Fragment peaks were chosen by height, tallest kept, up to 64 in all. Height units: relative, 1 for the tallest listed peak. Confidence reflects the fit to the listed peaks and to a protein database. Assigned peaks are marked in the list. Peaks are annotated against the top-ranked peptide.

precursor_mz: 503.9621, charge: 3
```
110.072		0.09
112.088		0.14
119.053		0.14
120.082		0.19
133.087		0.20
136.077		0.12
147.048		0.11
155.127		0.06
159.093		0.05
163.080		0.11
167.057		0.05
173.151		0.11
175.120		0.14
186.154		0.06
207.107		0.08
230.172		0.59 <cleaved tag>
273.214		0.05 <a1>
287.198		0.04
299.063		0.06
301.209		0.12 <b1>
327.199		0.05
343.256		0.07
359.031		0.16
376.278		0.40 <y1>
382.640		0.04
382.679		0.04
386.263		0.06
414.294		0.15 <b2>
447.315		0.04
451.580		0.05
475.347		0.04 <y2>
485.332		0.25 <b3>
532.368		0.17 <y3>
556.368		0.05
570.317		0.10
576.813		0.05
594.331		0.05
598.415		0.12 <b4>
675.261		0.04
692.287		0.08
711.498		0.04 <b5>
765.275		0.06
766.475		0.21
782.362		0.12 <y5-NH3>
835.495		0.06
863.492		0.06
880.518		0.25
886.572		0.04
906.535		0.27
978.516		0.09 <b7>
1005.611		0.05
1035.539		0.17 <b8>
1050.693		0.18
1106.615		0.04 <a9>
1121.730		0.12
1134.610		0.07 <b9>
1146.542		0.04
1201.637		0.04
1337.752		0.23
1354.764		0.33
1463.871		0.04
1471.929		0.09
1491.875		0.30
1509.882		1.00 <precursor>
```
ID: (tmt)-ALAILNDGVK(tmt), carrying a calcium ion in place of two protons (+37.947 Da) at an undetermined site
Estimated probability: 90%
Competing matches: nothing close

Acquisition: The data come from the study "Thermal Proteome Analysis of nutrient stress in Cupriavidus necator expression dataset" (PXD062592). Derived from Cupriavidus necator H16. Cells lysed in urea or heated over a 30–100 °C gradient then lysed; tryptic digestion, TMT-10plex labelling for thermal profiling; nano-LC C18, 300 min gradient; Q Exactive positive mode, top-12 DDA HCD; MaxQuant search. Sample conditions: strain: H16; material: cells. The digest was prepared with trypsin. The instrument used was Q Exactive. These are deconvoluted peaks, so an ion of higher charge, the precursor included, can appear at its 1+ m/z.